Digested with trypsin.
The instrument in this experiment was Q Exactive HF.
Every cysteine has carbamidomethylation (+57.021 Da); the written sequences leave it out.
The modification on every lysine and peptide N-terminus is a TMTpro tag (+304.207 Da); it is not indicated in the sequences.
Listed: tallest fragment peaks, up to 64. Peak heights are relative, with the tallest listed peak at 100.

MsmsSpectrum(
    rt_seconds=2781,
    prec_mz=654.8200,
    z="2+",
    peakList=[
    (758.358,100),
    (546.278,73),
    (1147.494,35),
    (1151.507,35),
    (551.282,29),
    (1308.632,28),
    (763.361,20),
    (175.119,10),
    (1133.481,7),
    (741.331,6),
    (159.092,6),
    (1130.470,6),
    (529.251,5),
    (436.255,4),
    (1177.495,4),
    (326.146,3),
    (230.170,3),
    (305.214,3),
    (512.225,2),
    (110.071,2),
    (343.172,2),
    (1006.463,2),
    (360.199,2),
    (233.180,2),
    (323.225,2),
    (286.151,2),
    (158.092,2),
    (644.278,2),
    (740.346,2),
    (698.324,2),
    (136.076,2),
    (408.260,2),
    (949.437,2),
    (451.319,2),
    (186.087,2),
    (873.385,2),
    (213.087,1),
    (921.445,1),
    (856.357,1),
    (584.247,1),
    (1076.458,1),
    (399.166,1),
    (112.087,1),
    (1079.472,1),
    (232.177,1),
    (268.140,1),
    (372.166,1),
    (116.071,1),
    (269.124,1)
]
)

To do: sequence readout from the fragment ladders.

The precursor appears at m/z 654.8200 with charge 2+; its neutral mass is 1307.625 Da.

Series: y; read from: C-terminus; start: water plus a proton (19.018):
y1 175.119: +156.101 = R
y3 360.199: +185.080 = a gap that could be A + N, or G + Q
y4 546.278: +186.079 = W
y6 758.358: +212.080 = a gap that could be D + P
y7 873.385: +115.027 = D
Final y -> MH+: 435.25 = M with the terminal +304.21

b series (read from the N-terminus; start 1.007, a proton):
b1 436.255: +435.248 = M with the terminal +304.21
b2 551.282: +115.027 = D
b4 763.361: +212.079 = a gap that could be D + P
b5 949.437: +186.076 = W
b6 1006.463: +57.026 = G
Going from the last b ion to the whole peptide (MH+ minus water): 284.16 = a gap that could be Q + R

From b 1006.463, y 175.119 and the neutral mass: 128.06 = Q

Combined: MD[212.079]WGQR. These steps give only the mass of each gap.

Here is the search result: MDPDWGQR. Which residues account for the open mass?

PD weighs 212.080, for the gap of 212.079.
The whole peptide comes to 1307.625 Da, against 1307.625 measured.

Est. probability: 99%
Fragment annotation: 112.087 is Imm-R-NH3; 158.092 is y1-NH3; 159.092 is Imm-W; 175.119 is y1; 186.087 is GQ internal; 213.087 is DP internal; 286.151 is y2-NH3; 305.214 is tag ion; 343.172 is y3-NH3; 360.199 is y3; 372.166 is WGQ internal; 399.166 is PDW internal; 408.260 is a1; 436.255 is b1; 529.251 is y4-NH3; 546.278 is y4; 551.282 is b2; 584.247 is PDWGQ internal; 644.278 is y5-NH3; 740.346 is y6-H2O; 741.331 is y6-NH3; 758.358 is y6; 763.361 is b4; 856.357 is y7-NH3; 873.385 is y7; 921.445 is a5; 949.437 is b5; 1006.463 is b6; 1308.632 is precursor